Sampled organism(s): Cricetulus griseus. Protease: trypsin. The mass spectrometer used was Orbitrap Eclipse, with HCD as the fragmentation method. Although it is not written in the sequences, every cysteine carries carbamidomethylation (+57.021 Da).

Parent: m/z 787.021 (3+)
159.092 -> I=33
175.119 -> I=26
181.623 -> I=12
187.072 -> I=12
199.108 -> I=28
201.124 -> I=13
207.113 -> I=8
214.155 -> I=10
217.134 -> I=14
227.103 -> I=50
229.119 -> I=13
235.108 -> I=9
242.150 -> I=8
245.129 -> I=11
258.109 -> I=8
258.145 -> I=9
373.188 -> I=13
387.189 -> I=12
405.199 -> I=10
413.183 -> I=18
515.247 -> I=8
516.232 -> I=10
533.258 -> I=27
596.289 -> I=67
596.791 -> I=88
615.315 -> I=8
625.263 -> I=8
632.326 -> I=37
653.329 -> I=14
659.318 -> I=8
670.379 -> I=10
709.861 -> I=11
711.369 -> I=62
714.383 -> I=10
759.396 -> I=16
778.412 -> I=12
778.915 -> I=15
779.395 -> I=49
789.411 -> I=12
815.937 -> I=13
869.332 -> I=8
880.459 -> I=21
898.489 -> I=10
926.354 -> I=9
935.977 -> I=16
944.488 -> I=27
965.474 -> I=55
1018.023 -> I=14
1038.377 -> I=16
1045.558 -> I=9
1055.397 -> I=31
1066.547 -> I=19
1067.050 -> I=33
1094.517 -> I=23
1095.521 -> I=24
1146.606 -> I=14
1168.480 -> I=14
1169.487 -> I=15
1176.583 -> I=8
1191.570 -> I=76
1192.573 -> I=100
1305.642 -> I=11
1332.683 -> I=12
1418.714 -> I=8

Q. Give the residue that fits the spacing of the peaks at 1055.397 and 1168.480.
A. Gap of 113.083 observed, consistent with residue mass 113.084 for leucine or isoleucine (L/I).

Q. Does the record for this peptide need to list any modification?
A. None to report.

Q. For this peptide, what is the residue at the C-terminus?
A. Lysine, i.e. K.

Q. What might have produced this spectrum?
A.
- YAFNEDEGELPEWFVQEEK 99%

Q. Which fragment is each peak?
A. y9 isotope 1192.573, y9++ isotope 596.791, y9 1191.570, y9++ 596.289, y7 965.474, y6 779.395, y5 632.326, imm. W 159.092, b9 1055.397, y4 533.258, y8 isotope 1095.521, y8 1094.517, int(PEW) 413.183, b9-NH3 1038.377, b10 isotope 1169.487, b10 1168.480, y3-H2O 387.189, y4-NH3 516.232, y3 405.199, b8 926.354, b2 235.108, y2-H2O 258.145, int(PEWFV) 659.318, y4-H2O 515.247, b5 625.263, b7 869.332, a2 207.113

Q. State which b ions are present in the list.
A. b2, b5, b7, b8, b9 and b10.

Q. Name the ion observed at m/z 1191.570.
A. The peak at m/z 1191.570 is y9: the last 9 residues (PEWFVQEEK), charge 1+.